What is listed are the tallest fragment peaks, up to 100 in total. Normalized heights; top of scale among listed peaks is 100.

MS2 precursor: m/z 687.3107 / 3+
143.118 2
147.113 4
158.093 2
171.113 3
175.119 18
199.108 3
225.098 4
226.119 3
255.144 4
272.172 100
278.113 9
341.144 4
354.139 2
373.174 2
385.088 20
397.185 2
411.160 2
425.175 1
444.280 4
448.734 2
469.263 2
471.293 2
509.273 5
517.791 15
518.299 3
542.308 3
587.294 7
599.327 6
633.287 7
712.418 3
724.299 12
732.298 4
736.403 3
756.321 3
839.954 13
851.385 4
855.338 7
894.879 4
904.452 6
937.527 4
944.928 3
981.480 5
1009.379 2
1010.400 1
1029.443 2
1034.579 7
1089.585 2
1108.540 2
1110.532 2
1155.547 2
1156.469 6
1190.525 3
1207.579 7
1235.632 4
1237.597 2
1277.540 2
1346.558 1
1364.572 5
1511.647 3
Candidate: GGYFSSSHEGFPYEKDPR, probability 90%
Formula: C93H126N24O30; Calculated mass: 2058.9072 Da; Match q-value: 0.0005; Organism: Mus musculus; Precursor neutral mass: 2058.910 Da; Order not fixed by the main ion series: G1-Y3, F4-E9, G10-F11, P12-D16
Assignments: y1-NH3+ (158.093), y1+ (175.119), internal SH (225.098), y2-NH3+ (255.144), y2+ (272.172), b3+ (278.113), internal SHE (354.139), internal EKD (373.174), internal SHEG (411.160), internal PYEKD (633.287), b16++ (894.879), y7+ (904.452), y9+ (1108.540), b11+ (1156.469)

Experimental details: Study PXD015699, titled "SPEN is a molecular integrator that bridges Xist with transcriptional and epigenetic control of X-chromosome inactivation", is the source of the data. Material from Mus musculus was analysed. Recorded for this sample: material: nuclear extract; extract: GFP-trap immunoprecipitate. The enzyme used for digestion was trypsin. Instrument: Q Exactive HF-X; fragmentation: HCD.